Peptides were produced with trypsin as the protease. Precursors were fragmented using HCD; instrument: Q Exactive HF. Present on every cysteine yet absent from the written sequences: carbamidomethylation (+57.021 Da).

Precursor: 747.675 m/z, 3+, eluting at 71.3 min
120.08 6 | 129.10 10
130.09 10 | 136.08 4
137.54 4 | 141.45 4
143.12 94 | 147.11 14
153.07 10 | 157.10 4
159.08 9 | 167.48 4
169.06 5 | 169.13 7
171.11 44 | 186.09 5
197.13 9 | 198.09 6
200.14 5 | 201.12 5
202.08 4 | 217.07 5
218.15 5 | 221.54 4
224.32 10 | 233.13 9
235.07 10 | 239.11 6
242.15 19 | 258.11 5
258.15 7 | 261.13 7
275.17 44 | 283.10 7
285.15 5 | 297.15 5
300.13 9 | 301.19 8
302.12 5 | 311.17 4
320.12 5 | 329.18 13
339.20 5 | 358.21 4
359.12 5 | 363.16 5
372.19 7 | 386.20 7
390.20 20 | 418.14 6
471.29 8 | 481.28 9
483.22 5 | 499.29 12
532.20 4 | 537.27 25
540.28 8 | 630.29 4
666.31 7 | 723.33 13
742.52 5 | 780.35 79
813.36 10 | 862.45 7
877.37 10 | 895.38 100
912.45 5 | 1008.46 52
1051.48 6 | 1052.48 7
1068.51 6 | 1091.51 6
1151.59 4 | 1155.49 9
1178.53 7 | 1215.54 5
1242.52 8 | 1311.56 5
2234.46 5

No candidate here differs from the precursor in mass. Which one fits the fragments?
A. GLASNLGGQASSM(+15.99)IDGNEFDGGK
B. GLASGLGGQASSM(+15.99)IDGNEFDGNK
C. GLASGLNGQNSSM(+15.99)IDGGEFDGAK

C: GLASGLNGQNSSM(+15.99)IDGGEFDGAK. The b and y ions that match come to 5 for A, 6 for B and 18 for C.

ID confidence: 99%
Assignments:
- Imm-F, 120.08
- y1-H2O, 129.10
- y1-NH3, 130.09
- a2, 143.12
- y1, 147.11
- internal AS, 159.08
- b2, 171.11
- internal GQ, 186.09
- y2-H2O, 200.14
- y2-NH3, 201.12
- internal NS, 202.08
- internal SM(+15.99)-H2O, 217.07
- y2, 218.15
- internal M(+15.99)I-CO, 233.13
- internal SM(+15.99), 235.07
- b3, 242.15
- y3-NH3, 258.15
- internal M(+15.99)I, 261.13
- y3, 275.17
- internal GLN, 285.15
- internal NGQ, 300.13
- a4, 301.19
- b4-H2O, 311.17
- internal FDG, 320.12
- b4, 329.18
- a5, 358.21
- internal DGGE, 359.12
- y4-H2O, 372.19
- b5, 386.20
- y4, 390.20
- a6, 471.29
- b6-H2O, 481.28
- b6, 499.29
- y5, 537.27
- y6, 666.31
- y7, 723.33
- y8, 780.35
- y9-H2O, 877.37
- y9, 895.38
- b10, 912.45
- y10, 1008.46
- b12-H2O, 1068.51
- y11, 1155.49
- y12-CH4SO, 1178.53
- b13-H2O, 1215.54
- y12, 1242.52
- y13-H2O, 1311.56